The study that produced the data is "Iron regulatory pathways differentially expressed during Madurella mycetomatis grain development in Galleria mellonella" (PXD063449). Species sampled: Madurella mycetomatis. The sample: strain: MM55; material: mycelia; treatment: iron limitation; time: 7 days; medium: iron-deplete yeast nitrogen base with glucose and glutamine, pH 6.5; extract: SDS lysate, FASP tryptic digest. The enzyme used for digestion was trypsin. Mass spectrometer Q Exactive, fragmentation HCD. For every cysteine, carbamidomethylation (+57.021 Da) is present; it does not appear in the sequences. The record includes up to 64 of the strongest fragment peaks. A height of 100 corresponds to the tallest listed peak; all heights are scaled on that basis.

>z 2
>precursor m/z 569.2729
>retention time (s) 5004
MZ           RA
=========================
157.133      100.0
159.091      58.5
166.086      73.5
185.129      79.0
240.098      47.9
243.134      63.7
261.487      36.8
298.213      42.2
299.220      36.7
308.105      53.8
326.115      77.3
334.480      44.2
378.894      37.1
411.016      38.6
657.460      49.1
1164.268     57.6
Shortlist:
* ALIEQWACF (confidence 0.99)
Modified residues: only the fixed ones
Calculated mass: 1136.5325 Da
Matched intensity: 61%
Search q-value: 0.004
Protein: Elongation factor 1-gamma (MMYC01_210205, A0A175VPX8)
Location: 97-105
Organism: Madurella mycetomatis
Observed mass: 1136.531 Da
Cleavage: one end was not made by the enzyme
Residues the ladder does not order: A1-L2, E4-A7
What each peak is: [(166.09, "y1"), (326.12, "y2"), (185.13, "b2"), (298.21, "b3"), (308.11, "y2-18"), (157.13, "a2"), (243.13, "internal IE"), (159.09, "immonium W")]